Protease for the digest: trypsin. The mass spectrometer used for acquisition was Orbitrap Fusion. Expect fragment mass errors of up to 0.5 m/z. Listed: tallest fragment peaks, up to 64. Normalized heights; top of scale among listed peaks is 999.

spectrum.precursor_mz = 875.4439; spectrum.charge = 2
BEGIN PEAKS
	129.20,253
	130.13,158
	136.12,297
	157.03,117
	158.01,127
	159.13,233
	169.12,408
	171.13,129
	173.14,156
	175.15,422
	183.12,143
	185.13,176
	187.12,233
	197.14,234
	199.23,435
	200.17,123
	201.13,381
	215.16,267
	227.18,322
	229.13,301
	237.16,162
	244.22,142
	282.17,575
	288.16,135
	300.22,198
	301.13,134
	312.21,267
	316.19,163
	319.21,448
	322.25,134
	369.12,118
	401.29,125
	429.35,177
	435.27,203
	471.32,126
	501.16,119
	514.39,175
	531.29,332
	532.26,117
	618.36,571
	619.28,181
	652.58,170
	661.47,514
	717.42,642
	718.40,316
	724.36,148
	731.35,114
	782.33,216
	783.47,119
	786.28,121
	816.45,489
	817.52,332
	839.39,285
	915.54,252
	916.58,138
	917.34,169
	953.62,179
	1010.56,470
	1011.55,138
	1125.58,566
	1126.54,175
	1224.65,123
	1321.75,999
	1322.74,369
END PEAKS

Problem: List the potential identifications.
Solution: LSVEPVDGNGPSYFLR, probability 99%

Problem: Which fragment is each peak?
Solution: 136.12 is Imm-Y; 173.14 is a2+; 175.15 is y1+; 183.12 is b2-H2O+; 201.13 is b2+; 282.17 is b3-H2O+; 288.16 is y2+; 300.22 is b3+; 401.29 is a4+; 429.35 is b4+; 435.27 is y3+; 661.47 is y12++; 782.33 is y6+; 783.47 is y6+ iso1; 839.39 is y7+; 953.62 is y8+; 1010.56 is y9+; 1011.55 is y9+ iso1; 1125.58 is y10+; 1126.54 is y10+ iso1; 1224.65 is y11+; 1321.75 is y12+; 1322.74 is y12+ iso1

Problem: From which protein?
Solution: Iron-containing redox enzyme family protein (MSMEG_1773, A0QTA7), residues 116 to 131 (not unique: other genes encoding it, 1).

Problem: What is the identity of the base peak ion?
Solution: Peak m/z 1321.75 -> y12+: the last 12 residues (PVDGNGPSYFLR), charge 1+.

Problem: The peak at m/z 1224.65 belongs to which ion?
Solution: The ion observed at m/z 1224.65 is y11+. It represents the last 11 residues (VDGNGPSYFLR), charge 1+.

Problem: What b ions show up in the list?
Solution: b2, b3 and b4.